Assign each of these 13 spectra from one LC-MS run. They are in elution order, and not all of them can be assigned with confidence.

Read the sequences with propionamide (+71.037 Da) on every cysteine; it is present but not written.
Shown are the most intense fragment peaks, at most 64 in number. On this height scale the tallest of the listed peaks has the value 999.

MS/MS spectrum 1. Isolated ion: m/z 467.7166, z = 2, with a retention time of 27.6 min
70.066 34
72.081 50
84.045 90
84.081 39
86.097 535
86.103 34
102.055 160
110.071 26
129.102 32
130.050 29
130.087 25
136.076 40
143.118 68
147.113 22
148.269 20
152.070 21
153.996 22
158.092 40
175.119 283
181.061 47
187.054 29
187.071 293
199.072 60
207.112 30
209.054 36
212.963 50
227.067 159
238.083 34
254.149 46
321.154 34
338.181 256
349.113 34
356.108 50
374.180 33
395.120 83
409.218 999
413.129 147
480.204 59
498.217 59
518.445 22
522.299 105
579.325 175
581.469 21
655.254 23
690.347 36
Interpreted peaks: 175.12 = y(1) +R, 338.18 = y(2) +Y, 409.22 = y(3) +A, 522.30 = y(4) +I, 579.33 = y(5) +G, 227.07 = b(2) +ED(-18.01), 356.11 = b(3) +E, 413.13 = b(4) +G, 158.09 = y(1)-NH3, 321.15 = y(2)-NH3, 209.05 = b(2)-H2O, 395.12 = b(4)-H2O, 102.06 = a(1), 199.07 = a(2), 187.07 = EG internal, 84.05 = imm. E-H2O, 86.10 = imm. L/I, 136.08 = imm. Y
Best hit: ED(-18.01)EGIAYR (65%); else E(-18.01)DEGIAYR (20%); else EDE(-18.01)GIAYR (5%)

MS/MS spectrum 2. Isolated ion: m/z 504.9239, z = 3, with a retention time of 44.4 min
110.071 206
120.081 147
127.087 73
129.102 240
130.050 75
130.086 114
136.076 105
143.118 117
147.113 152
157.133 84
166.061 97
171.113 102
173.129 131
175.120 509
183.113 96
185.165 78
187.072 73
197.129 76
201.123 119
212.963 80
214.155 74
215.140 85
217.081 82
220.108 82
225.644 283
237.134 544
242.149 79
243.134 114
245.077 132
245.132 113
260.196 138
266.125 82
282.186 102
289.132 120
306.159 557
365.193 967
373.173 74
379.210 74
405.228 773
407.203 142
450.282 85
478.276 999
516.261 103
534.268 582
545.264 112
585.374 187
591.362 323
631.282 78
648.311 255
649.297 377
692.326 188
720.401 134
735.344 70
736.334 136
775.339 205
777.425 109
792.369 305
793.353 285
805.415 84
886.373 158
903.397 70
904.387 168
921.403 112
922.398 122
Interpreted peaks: 175.12 = y(1) +R, 306.16 = y(2) +M, 405.23 = y(3) +V, 534.27 = y(4) +E, 648.31 = y(5) +N, 735.34 = y(6) +S, 792.37 = y(7) +G, 921.40 = y(8) +E, 237.13 = b(2) +VH, 365.19 = b(3) +Q, 478.28 = b(4) +I, 591.36 = b(5) +L, 720.40 = b(6) +E, 777.43 = b(7) +G, 289.13 = y(2)-NH3, 516.26 = y(4)-H2O, 631.28 = y(5)-NH3, 775.34 = y(7)-NH3, 903.40 = y(8)-H2O, 904.39 = y(8)-NH3, 545.26 = b(10)-H2O^2+, 450.28 = a(4), 187.07 = EG internal, 214.16 = QI-CO internal, 215.14 = LE-CO internal, 242.15 = QI internal, 243.13 = LE internal, 266.13 = HQ internal, 379.21 = HQI internal, 110.07 = imm. H, 922.40 = y(8) M+1
Best hit: VHQILEGSNEVMR at M+1 (70%); else VHQILEGSN(+0.98)EVMR (20%)

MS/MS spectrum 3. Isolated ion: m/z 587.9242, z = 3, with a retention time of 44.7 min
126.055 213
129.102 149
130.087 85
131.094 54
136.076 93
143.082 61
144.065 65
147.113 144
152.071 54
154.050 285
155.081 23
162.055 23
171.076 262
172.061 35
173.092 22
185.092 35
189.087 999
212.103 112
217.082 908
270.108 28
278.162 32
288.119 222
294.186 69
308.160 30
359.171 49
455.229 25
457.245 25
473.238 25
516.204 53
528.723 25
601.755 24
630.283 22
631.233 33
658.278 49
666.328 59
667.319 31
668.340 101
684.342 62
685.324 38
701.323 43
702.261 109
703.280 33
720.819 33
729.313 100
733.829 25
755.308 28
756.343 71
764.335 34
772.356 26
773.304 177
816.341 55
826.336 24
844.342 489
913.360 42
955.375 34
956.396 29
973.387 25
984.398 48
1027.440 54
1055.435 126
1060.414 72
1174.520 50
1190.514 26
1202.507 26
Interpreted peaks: 147.11 = y(1) +K, 913.36 = y(7), 984.40 = y(8) +A, 173.09 = b(2) +AT, 129.10 = y(1)-H2O, 130.09 = y(1)-NH3, 155.08 = b(2)-H2O, 212.10 = b(3)-H2O, 359.17 = b(4)-H2O
Best hit: ATGFHFNAMTCEGCK at M+3 (85%); else other (15%)
Chemical formula: C74H111N21O23S3
Bond coverage: 4 of 14
Residues whose order the peaks leave open: A1-T2, G3-N7, M9-C14

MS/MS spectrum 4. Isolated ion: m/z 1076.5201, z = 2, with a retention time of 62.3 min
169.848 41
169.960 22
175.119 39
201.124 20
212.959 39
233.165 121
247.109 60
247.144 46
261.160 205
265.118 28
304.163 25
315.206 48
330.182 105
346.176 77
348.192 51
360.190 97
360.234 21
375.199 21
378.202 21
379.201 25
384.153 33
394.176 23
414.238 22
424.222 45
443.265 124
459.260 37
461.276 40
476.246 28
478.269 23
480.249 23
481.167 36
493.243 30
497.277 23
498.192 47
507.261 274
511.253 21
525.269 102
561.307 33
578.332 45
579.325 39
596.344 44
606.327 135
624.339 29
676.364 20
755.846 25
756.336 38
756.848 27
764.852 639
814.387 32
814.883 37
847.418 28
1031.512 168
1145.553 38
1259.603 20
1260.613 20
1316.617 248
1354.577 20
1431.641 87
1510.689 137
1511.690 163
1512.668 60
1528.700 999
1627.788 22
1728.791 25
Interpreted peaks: 175.12 = y(1) +R, 304.16 = y(2) +E, 375.20 = y(3) +A, 476.25 = y(4) +T, 676.36 = y(6) +SL, 847.42 = y(8) +GN, 1031.51 = y(10) +PS, 1145.55 = y(11) +N, 1259.60 = y(12) +N, 1316.62 = y(13) +G, 1431.64 = y(14) +N(+0.98), 1528.70 = y(15) +P, 764.85 = y(15)^2+, 814.39 = y(16)^2+ +V, 261.16 = b(2) +FL, 424.22 = b(3) +Y, 525.27 = b(4) +T, 624.34 = b(5) +V, 1510.69 = y(15)-H2O, 755.85 = y(15)-H2O^2+, 756.34 = y(15)-NH3^2+, 507.26 = b(4)-H2O, 606.33 = b(5)-H2O, 233.17 = a(2), 497.28 = a(4), 596.34 = a(5), 201.12 = TV internal, 247.11 = YT-H2O internal, 265.12 = YT internal, 360.19 = LYT-H2O internal, 378.20 = LYT internal, 384.15 = PN(+0.98)GN internal, 498.19 = PN(+0.98)GNN internal, 814.88 = y(16)^2+ M+1, 1260.61 = y(12) M+1, 1511.69 = y(15)-H2O M+1
Best hit: FLYTVPN(+0.98)GNNPSGNSLTAER (99%)
Chemical formula: C93H142N26O33
Error: +1.1 ppm
Bond coverage: 15 of 19
Residues whose order the peaks leave open: F1-L2, P11-S12, G13-N14, S15-L16

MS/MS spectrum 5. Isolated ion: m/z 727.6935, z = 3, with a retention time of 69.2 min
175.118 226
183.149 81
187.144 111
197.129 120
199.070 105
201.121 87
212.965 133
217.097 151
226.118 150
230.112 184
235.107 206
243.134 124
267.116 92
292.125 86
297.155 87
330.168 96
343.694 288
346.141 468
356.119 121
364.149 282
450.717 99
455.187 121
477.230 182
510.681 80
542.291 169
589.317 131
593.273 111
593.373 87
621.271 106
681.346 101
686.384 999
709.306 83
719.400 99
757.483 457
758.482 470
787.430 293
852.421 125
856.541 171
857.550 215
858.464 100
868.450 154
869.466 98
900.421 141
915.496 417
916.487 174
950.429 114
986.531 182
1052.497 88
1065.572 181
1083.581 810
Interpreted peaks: 175.12 = y(1) +R, 686.38 = y(6), 343.69 = y(6)^2+, 787.43 = y(7) +T, 858.46 = y(8) +A, 915.50 = y(9) +G, 986.53 = y(10) +A, 1083.58 = y(11) +P, 542.29 = y(11)^2+, 852.42 = y(16)^2+, 235.11 = b(2) +FS, 364.15 = b(3) +E, 477.23 = b(4) +L, 950.43 = b(8), 1065.57 = y(11)-H2O, 217.10 = b(2)-H2O, 346.14 = b(3)-H2O, 226.12 = PAG internal, 230.11 = TQ internal, 243.13 = EL internal, 297.16 = PAGA internal, 621.27 = PTQM(+15.99)F internal
Best hit: FSELPTQM(+15.99)FPAGATPAEITR at M+1 (90%); else FSELP(+15.99)TQMFPAGATPAEITR at M+1 (10%)
Chemical formula: C97H150N24O31S
Bond coverage: 11 of 19
Residues whose order the peaks leave open: F1-S2, P5-M8, P15-T19

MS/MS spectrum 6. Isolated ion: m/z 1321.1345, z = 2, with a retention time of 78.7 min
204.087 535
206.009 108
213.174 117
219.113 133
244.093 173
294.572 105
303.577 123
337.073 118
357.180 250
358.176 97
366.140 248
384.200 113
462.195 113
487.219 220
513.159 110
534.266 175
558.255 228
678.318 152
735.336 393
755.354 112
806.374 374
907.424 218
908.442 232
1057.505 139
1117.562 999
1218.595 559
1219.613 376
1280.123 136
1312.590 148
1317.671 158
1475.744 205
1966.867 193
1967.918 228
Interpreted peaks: 534.27 = y(5), 678.32 = y(7) +GS, 735.34 = y(8) +G, 806.37 = y(9) +A, 907.42 = y(10) +T, 1117.56 = y(12) +PL, 1218.60 = y(13) +T, 1317.67 = y(14) +V, 1475.74 = y(16) +GT, 244.09 = b(2) +QD, 357.18 = b(3) +L, 487.22 = b(4)-NH3, 558.26 = b(5)-NH3, 219.11 = FA internal
Best hit: QDLFAVDTQM(+15.99)GTVTPLTAGGSGGSWK at M+1 (85%); else other (15%)
Chemical formula: C114H178N30O40S
Bond coverage: 11 of 25
Residues whose order the peaks leave open: Q1-D2, F4-M10, G11-T12, P15-L16, G20-S21, G22-K26

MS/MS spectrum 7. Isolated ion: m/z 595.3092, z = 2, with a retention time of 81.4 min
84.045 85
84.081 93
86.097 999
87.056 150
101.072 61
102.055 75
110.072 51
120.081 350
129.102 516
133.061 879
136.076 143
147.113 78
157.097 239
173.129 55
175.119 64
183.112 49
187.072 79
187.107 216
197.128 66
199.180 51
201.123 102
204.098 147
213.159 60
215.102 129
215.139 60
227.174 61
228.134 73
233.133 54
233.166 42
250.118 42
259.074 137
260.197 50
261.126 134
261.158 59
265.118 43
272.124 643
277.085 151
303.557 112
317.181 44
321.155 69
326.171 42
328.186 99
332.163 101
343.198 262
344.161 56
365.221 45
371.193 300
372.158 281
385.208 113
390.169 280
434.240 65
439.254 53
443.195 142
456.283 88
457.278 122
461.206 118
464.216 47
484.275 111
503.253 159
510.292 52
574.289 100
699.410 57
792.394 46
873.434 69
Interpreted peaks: 133.06 = y(1) +N, 204.10 = y(2) +A, 317.18 = y(3) +L, 464.22 = y(4) +M(+15.99), 157.10 = b(2) +GV, 272.12 = b(3) +D, 371.19 = b(4) +V, 484.28 = b(5) +I, 873.43 = b(8) +IEM(+15.99), 187.07 = y(2)-NH3, 129.10 = a(2), 343.20 = a(4), 456.28 = a(5), 187.11 = VD-CO internal, 199.18 = II-CO internal, 213.16 = VI internal, 215.10 = VD internal, 227.17 = II internal, 233.13 = M(+15.99)L-CO internal, 259.07 = EM(+15.99)-H2O internal, 261.13 = M(+15.99)L internal, 277.09 = EM(+15.99) internal, 328.19 = DVI internal, 332.16 = M(+15.99)LA internal, 372.16 = IEM(+15.99)-H2O internal, 390.17 = IEM(+15.99) internal, 461.21 = EM(+15.99)LA internal, 503.25 = IIEM(+15.99) internal, 84.05 = imm. E-H2O, 86.10 = imm. L/I, 87.06 = imm. N, 102.06 = imm. E
Best hit: GVDVIIEM(+15.99)LAN (99%)
Chemical formula: C51H88N12O18S
Error: -1.8 ppm
Bond coverage: 8 of 10
Residues whose order the peaks leave open: G1-V2, I6-E7

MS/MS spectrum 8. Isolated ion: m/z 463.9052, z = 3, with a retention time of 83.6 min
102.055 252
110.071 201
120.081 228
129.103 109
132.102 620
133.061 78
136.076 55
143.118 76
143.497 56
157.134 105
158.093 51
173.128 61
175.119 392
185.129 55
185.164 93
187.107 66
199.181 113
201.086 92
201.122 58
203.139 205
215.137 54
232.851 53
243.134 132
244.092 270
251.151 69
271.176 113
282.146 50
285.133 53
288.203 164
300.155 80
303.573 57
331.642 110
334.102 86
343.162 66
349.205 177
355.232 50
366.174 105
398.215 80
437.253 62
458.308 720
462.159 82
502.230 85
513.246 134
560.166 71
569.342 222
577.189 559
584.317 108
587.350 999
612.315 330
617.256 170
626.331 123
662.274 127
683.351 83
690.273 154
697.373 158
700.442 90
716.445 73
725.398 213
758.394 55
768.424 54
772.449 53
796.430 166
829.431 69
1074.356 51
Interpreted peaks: 175.12 = y(1) +R, 288.20 = y(2) +I, 458.31 = y(4) +GL, 587.35 = y(5) +E, 244.09 = b(2) +DQ, 462.16 = b(3) +W(+31.99), 577.19 = b(4) +D, 690.27 = b(5) +I, 158.09 = y(1)-NH3, 271.18 = y(2)-NH3, 569.34 = y(5)-H2O, 560.17 = b(4)-NH3, 662.27 = a(5), 282.15 = IEG-H2O internal, 300.16 = IEG internal, 102.06 = imm. E
Best hit: DQW(+31.99)DIIEGLIR (90%)
Chemical formula: C61H96N16O21
Error: +0.1 ppm
Bond coverage: 8 of 10
Residues whose order the peaks leave open: D1-Q2, G8-L9

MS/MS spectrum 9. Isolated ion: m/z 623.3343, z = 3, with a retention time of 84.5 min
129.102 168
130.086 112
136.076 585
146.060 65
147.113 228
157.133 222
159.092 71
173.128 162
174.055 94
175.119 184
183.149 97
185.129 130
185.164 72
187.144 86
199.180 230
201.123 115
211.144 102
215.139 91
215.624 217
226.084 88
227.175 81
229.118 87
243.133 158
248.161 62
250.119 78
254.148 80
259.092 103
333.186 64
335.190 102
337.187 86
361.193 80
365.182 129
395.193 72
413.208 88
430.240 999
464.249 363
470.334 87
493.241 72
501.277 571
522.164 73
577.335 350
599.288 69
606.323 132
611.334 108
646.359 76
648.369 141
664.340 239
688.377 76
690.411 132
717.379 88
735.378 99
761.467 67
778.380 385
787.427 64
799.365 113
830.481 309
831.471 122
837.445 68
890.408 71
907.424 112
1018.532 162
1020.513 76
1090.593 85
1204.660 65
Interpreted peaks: 175.12 = y(1) +R, 333.19 = y(3) +AS, 430.24 = y(4) +P, 215.62 = y(4)^2+, 501.28 = y(5) +A, 664.34 = y(6) +Y, 778.38 = y(7) +N, 907.42 = y(8) +E, 1020.51 = y(9) +L, 211.14 = b(2) +LP, 365.18 = b(4) +N(-17.03)G, 577.34 = b(6) +LV, 690.41 = b(7) +I, 761.47 = b(8) +A, 1090.59 = b(11) +SLE, 1204.66 = b(12) +N, 413.21 = y(4)-NH3, 890.41 = y(8)-NH3, 830.48 = b(9)-H2O, 831.47 = b(9)-NH3, 183.15 = a(2), 337.19 = a(4), 157.13 = IA-CO internal, 173.13 = SL-CO internal, 185.13 = IA internal, 201.12 = SL internal, 215.14 = LE-CO internal, 243.13 = LE internal, 464.25 = PN(-17.03)GLV internal, 136.08 = imm. Y
Best hit: LPN(-17.03)GLVIASLENYAPASR (70%); else other (30%)

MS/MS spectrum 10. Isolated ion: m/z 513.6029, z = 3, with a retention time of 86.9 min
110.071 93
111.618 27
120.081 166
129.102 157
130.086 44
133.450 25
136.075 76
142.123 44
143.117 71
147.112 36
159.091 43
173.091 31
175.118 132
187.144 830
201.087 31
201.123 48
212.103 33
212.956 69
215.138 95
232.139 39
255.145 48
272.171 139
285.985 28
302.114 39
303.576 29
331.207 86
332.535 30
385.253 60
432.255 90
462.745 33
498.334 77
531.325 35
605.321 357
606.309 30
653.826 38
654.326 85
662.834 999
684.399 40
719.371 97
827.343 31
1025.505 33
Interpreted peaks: 175.12 = y(1) +R, 272.17 = y(2) +P, 385.25 = y(3) +I, 498.33 = y(4) +I, 462.75 = y(8)^2+, 605.32 = y(10)^2+ +WV, 662.83 = y(11)^2+ +D, 719.37 = y(12)^2+ +I, 215.14 = b(2) +TI, 255.15 = y(2)-NH3, 653.83 = y(11)-H2O^2+, 654.33 = y(11)-NH3^2+, 187.14 = a(2), 302.11 = DW internal, 120.08 = imm. F, 159.09 = imm. W
Best hit: TIDWVAFGEIIPR, carrying a sodium ion in place of a proton (+21.982 Da) at an undetermined site (90%)

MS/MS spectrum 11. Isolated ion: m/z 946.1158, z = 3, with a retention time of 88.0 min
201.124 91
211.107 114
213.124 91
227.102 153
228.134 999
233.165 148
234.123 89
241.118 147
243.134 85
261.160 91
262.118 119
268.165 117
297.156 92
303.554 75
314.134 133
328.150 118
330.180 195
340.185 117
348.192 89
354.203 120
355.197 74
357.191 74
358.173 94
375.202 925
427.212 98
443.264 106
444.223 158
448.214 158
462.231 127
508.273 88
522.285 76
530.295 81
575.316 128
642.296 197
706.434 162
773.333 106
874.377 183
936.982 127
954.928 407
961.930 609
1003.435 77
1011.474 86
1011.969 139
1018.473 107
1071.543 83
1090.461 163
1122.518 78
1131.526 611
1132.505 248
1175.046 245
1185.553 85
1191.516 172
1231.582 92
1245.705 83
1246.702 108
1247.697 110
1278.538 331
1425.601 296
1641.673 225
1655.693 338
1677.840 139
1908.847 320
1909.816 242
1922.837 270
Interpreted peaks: 448.21 = y(4), 642.30 = y(6) +GH, 773.33 = y(7) +M, 874.38 = y(8) +T, 1003.44 = y(9) +E, 1090.46 = y(10) +S, 1191.52 = y(11) +T, 1278.54 = y(12) +S, 1425.60 = y(13) +F, 1655.69 = y(15) +SE(+14.02), 1922.84 = y(18) +PAV, 961.93 = y(18)^2+, 1018.47 = y(19)^2+ +L, 1131.53 = y(21)^2+ +PE, 1175.05 = y(22)^2+ +S, 1231.58 = y(23)^2+ +L, 228.13 = b(2) +LN, 375.20 = b(3) +F, 575.32 = b(5) +LS, 1122.52 = y(21)-H2O^2+, 211.11 = b(2)-NH3, 357.19 = b(3)-H2O, 358.17 = b(3)-NH3, 201.12 = LS internal, 227.10 = PE internal, 233.17 = FL-CO internal, 234.12 = NF-CO internal, 243.13 = EL internal, 261.16 = FL internal, 262.12 = NF internal, 268.17 = PAV internal, 314.13 = SPE internal, 330.18 = FLS-H2O internal, 340.19 = PEL internal, 348.19 = FLS internal, 355.20 = PAVS internal, 462.23 = NFLS internal, 508.27 = PELPA internal
Best hit: LNFLSPELPAVSE(+14.02)FSTSETMGHSADR (75%); else LNFLSPE(+14.02)LPAVSEFSTSETMGHSADR (10%); else other (15%)

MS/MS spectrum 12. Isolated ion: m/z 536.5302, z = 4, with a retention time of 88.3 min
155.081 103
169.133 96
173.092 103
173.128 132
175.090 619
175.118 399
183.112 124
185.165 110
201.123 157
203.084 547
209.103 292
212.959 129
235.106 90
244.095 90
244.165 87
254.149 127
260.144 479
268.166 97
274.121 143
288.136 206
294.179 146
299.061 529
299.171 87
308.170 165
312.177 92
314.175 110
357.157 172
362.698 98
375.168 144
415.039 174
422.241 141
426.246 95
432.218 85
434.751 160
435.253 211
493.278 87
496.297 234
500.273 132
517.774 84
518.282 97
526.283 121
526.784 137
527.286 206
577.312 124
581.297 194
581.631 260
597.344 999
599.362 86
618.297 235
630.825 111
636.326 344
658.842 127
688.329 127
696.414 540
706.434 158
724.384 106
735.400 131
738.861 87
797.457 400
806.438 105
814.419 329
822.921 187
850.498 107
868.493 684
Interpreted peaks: 175.12 = y(1) +R, 432.22 = y(4) +AGE, 618.30 = y(5) +W, 814.42 = y(7) +PV, 630.83 = y(11)^2+, 688.33 = y(12)^2+ +D, 822.92 = y(15)^2+ +GLV, 581.30 = y(16)^3+ +P, 288.14 = b(2) +CI, 260.14 = a(2), 581.63 = y(16)^3+ M+1
Best hit: CILPGLVDAHTHPVWAGER at M+1 (99%)
Chemical formula: C96H148N28O26S
Bond coverage: 9 of 18
Residues whose order the peaks leave open: C1-I2, G5-V7, A9-H12, P13-V14, A16-E18

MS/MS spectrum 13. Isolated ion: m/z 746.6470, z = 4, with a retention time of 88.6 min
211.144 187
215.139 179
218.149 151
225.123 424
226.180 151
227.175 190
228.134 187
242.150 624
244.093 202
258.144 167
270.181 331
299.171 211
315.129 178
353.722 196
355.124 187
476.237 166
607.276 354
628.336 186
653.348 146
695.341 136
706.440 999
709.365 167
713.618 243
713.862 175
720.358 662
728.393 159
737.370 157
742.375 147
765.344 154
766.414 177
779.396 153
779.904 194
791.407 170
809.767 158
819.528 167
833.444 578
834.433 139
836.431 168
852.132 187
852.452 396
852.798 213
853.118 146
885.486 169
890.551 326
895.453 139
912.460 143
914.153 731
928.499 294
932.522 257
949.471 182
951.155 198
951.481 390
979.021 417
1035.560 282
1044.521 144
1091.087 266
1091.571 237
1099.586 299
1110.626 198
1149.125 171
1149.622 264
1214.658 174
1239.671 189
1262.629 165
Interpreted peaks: 218.15 = y(2) +AK, 779.40 = y(13)^2+, 928.50 = y(16)^2+ +GKI, 979.02 = y(17)^2+ +T, 1035.56 = y(18)^2+ +L, 1099.59 = y(19)^2+ +Q, 1149.13 = y(20)^2+ +V, 766.41 = y(20)^3+, 852.13 = y(23)^3+ +GAE, 914.15 = y(25)^3+ +GE, 242.15 = b(2) +LQ, 299.17 = b(3) +G, 912.46 = b(9), 1091.09 = y(19)-NH3^2+, 225.12 = b(2)-NH3, 244.09 = GEG internal, 315.13 = QGE internal, 779.90 = y(13)^2+ M+1, 1149.62 = y(20)^2+ M+1
Best hit: LQGEGAEVQLTGKIWEEANLRAQELAK at M+2 (90%)
Chemical formula: C130H213N37O43
Bond coverage: 10 of 26
Residues whose order the peaks leave open: L1-Q2, G5-E7, G12-I14, W15-L25, A26-K27

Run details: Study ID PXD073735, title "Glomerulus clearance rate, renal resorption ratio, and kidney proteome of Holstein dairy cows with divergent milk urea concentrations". organism=Bos taurus. Experimental condition: strain: German Holstein; material: kidney cortex and medulla; medium: total mixed ration, 15% crude protein. The digest was prepared with trypsin. The instrument in this experiment was Q Exactive HF.